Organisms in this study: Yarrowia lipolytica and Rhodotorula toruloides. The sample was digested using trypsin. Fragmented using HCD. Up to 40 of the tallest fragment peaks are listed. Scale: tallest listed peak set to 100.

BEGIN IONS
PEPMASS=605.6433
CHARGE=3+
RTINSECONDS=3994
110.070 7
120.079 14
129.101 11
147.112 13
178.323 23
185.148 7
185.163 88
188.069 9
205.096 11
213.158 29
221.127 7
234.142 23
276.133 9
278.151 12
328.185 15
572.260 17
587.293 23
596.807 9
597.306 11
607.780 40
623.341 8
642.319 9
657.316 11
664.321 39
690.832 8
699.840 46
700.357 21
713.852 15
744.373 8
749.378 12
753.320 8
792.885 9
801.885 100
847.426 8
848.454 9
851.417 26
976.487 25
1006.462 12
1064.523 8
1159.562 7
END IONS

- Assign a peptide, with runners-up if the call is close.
  LVDSLQGHDGPVHALAW, 99%

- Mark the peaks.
  110.070 immonium H, 185.163 a2, 205.096 y1, 213.158 b2, 276.133 y2, 328.185 b3, 597.306 y5, 713.852 b14^2, 744.373 y14^2, 792.885 y15-H2O^2, 801.885 y15^2, 851.417 y16^2, 1159.562 y11

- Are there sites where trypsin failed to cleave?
  There are none.

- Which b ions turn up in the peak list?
  b2, b3 and b14.